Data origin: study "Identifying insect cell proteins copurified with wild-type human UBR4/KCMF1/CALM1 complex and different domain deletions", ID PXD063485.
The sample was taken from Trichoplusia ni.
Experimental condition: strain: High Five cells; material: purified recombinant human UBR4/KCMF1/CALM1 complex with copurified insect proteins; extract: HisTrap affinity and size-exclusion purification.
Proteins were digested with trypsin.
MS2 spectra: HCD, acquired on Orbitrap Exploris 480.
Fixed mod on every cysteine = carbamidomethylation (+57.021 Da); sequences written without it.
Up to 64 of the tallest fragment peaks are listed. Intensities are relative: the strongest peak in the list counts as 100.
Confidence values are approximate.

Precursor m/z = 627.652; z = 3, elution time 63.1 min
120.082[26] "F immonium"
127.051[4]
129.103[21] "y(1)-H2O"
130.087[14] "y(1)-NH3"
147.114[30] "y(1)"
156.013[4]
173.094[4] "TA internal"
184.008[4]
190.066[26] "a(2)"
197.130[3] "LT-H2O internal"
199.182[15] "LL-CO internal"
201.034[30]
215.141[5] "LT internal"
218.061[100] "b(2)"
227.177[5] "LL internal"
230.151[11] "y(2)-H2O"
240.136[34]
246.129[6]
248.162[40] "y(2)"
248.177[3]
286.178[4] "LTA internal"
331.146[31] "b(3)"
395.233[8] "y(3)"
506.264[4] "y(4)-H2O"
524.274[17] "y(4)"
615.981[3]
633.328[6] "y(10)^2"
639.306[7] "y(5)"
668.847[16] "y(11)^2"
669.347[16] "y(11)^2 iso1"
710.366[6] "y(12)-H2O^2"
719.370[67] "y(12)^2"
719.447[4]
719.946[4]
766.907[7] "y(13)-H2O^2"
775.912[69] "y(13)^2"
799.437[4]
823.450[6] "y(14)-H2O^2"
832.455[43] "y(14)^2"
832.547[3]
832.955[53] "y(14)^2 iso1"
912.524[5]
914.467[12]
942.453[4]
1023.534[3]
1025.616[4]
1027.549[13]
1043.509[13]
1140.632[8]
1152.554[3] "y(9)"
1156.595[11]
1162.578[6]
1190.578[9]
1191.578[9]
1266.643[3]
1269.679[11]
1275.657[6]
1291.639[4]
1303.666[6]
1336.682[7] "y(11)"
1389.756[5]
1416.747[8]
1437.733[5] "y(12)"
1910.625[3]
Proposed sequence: GCLLTALERLDDEFTK
Confidence in the match: secure
Not ruled out: -
Mods: only the fixed ones
Intensity explained: 73%
Bonds covered: 11 of 15
Organism: Trichoplusia ni
Precursor neutral mass: 1879.934 Da